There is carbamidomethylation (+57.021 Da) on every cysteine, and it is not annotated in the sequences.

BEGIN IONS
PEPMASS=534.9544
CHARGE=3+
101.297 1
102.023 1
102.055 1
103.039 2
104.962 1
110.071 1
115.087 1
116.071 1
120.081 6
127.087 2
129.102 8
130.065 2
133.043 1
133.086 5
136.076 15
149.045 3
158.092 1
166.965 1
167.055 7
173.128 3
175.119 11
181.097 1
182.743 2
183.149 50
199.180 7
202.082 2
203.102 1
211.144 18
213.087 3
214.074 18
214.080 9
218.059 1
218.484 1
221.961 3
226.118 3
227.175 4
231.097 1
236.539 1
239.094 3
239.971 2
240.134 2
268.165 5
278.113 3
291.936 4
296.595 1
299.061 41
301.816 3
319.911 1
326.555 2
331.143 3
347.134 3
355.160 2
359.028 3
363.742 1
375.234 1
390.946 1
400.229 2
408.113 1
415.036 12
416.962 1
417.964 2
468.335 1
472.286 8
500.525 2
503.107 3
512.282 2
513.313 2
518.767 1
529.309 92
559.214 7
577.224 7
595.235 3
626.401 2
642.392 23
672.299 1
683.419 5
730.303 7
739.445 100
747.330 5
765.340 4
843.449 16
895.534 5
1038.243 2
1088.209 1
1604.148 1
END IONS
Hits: {"ETYNSLGVPIGPTVR": 0.99}
Modified residues: none; Elemental formula: C71H115N19O23; Monoisotopic mass: 1601.8413 Da; Precursor error: +0.0 ppm; Cleavages seen: 10 of 14; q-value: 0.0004; From protein: Allophycocyanin subunit beta-18 (apcF, P74551); Residues: 115-129; Order taken from the database: E1-T2, Y3-S5, T13-V14
Explained peaks:
m/z 102.055: a1
m/z 136.076: Y immonium
m/z 158.092: y1-17
m/z 175.119: y1
m/z 183.149: int. PI-28
m/z 202.082: int. NS
m/z 203.102: a2
m/z 211.144: int. PI
m/z 213.087: b2-18
m/z 231.097: b2
m/z 268.165: int. PIG
m/z 278.113: int. YN
m/z 375.234: y3
m/z 472.286: y4
m/z 512.282: y5-17
m/z 529.309: y5
m/z 577.224: b5-18
m/z 595.235: b5
m/z 642.392: y6
m/z 739.445: y7
m/z 747.330: b7-18
m/z 765.340: b7
m/z 895.534: y9

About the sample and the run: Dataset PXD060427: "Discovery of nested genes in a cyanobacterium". The sample derives from Synechocystis sp. PCC 6803. High-density culture, rhamnose induction 24 h, bead lysis, DDM solubilisation, anti-FLAG M2 co-IP, FLAG peptide elution; Lys-C/trypsin digestion, StageTip cleanup; EASY-nLC 1200 C18 36 min gradient, Q Exactive HF DDA top7 HCD. Sample details: strain: PCC 6803; material: cells; genotype: wild type with plasmid pVZ322S expressing Chr1_116115-3xFLAG; treatment: bait: Chr1_116115-3xFLAG; time: 24 h after rhamnose induction; medium: CD medium (high-density cultivation); extract: anti-FLAG co-immunoprecipitation eluate. The protease here was trypsin. Acquisition instrument: Q Exactive HF. Processing: isotope clusters collapsed and converted to charge 1; other peaks left as measured.